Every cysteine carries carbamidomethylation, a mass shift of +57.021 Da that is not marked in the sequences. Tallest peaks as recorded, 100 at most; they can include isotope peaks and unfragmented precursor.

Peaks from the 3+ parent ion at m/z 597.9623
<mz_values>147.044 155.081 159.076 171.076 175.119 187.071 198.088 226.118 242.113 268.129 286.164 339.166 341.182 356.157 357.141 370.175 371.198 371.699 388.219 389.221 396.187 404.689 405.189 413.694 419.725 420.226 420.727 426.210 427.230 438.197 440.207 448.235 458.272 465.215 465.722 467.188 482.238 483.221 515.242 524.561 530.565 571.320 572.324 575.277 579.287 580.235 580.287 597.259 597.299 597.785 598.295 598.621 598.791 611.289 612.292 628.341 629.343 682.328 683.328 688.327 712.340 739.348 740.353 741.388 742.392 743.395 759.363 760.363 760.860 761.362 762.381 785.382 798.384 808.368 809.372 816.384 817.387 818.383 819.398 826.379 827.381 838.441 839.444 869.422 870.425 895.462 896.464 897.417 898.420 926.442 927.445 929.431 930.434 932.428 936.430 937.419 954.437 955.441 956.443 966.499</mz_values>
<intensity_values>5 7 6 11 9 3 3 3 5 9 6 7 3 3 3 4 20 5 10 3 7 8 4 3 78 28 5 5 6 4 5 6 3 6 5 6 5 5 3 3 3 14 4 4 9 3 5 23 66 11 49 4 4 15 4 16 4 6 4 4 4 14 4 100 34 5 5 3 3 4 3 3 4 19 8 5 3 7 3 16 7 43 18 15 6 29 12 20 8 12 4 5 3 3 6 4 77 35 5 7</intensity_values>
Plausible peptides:
1. RGPNGEAGSAGPP[+15.9949]GP[+15.9949]P[+15.9949]GLR | favoured, 75%
Neutral mass: 1790.865 Da
Ions assigned:
y1	175.119
y4	458.272
y5	571.320
y5(2+)	286.164
y6	628.341
y7	741.388
y7(2+)	371.198
y8	838.441
y8(2+)	419.725
y9	895.462
y9(2+)	448.235
y10	966.499
y18(2+)	818.383
b6	611.289
b7	682.328
b8	739.348
b8(2+)	370.175
b9	826.379
b9(2+)	413.694
b10	897.417
b11	954.437
b9-18	808.368
b9-18(2+)	404.689
b10-18(2+)	440.207
b11-18	936.430
b11-17	937.419
a9	798.384
a10	869.422
a11	926.442
internal GP	155.081
internal SA	159.076
internal P[+15.9949]G	171.076
internal GE	187.071
internal AGP	226.118
internal GPP[+15.9949]	268.129
internal AGPP[+15.9949]	339.166
y7(2+) isotope	371.699
b9-18(2+) isotope	405.189
y8(2+) isotope	420.226
y8(2+) 2nd isotope	420.727
y5 isotope	572.324
b6 isotope	612.292
y6 isotope	629.343
b7 isotope	683.328
b8 isotope	740.353
y7 isotope	742.392
y7 2nd isotope	743.395
b9-18 isotope	809.372
b9 isotope	827.381
y8 isotope	839.444
a10 isotope	870.425
y9 isotope	896.464
b10 isotope	898.420
a11 isotope	927.445
b11 isotope	955.441
b11 2nd isotope	956.443

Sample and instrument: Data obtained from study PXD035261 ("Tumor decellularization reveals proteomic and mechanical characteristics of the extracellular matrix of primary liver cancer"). Organism of origin: Homo sapiens. The proteins were cleaved with trypsin. The fragmentation method was HCD, and the measurements were made on Orbitrap Fusion Lumos.